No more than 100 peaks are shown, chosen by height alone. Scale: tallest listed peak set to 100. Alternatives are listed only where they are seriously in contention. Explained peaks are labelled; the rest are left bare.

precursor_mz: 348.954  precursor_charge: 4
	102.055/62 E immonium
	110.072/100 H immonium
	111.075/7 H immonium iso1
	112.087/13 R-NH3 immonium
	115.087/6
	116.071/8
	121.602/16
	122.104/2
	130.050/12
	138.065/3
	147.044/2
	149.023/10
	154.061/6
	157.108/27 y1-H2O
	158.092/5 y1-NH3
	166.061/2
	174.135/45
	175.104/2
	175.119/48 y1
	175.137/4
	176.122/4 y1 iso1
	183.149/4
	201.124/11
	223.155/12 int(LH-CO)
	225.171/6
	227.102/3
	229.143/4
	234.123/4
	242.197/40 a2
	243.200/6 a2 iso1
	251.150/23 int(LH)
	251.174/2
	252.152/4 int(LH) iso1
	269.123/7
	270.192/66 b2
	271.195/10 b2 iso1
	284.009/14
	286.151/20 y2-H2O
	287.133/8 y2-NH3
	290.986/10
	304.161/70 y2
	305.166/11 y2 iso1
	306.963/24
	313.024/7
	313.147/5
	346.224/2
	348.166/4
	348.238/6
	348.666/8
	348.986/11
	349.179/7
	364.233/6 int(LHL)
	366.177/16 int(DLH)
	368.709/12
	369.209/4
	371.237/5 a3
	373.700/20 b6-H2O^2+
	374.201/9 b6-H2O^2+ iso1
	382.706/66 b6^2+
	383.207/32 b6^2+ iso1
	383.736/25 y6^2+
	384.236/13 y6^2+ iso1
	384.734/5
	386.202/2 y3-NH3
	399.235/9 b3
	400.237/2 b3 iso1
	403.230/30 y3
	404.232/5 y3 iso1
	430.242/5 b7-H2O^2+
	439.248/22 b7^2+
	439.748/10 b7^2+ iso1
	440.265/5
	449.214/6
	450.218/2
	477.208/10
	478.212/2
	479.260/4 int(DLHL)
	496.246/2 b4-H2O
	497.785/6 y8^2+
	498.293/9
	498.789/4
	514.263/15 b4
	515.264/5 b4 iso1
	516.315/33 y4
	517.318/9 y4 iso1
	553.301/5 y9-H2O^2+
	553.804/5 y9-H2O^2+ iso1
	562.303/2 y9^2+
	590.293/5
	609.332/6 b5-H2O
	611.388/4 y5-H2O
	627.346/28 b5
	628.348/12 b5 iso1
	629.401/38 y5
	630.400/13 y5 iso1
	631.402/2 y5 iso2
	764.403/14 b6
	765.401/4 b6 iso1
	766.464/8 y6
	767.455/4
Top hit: RIEDLHLLVER - near certain, 99%
Theoretical neutral mass: 1391.7885 Da | Cleavages seen: 9 of 10 | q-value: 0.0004 | Protein match: Autotaxin (Enpp2, Q9R1E6) | Protein positions: 439-449 | Species: Mus musculus | Residues the ladder does not order: R1-I2

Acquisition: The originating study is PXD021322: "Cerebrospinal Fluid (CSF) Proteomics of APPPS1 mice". Sample origin: Mus musculus. Recorded for this sample: material: cerebrospinal fluid; time: adult. Digest: trypsin. Precursors were fragmented using HCD; instrument: Q Exactive.